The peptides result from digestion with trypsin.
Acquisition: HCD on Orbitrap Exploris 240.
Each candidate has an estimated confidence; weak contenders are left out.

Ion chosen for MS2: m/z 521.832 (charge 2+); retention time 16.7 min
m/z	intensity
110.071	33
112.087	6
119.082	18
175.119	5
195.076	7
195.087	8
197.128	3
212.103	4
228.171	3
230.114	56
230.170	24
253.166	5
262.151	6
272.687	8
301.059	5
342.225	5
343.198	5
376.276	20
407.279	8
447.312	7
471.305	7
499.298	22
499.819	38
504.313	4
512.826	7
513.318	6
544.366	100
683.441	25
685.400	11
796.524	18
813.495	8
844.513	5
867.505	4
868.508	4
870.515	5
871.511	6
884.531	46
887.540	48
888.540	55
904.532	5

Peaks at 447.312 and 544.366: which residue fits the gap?
The match is proline (P): gap 97.054, residue mass 97.053.

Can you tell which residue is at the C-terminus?
That is lysine (K).

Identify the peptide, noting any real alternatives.
TQIRPAK(+229.16)
Certainty: 99%

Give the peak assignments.
376.276 -> y1, 447.312 -> y2, 544.366 -> y3, 407.279 -> y5++, 471.305 -> y6++, 230.114 -> b2, 343.198 -> b3, 499.298 -> b4, 683.441 -> y4-NH3, 342.225 -> y4-NH3++, 796.524 -> y5-NH3, 212.103 -> b2-H2O, 512.826 -> precursor-H2O++, 513.318 -> precursor-NH3++, 112.087 -> immonium R-NH3, 230.170 -> tag ion

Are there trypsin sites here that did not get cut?
No.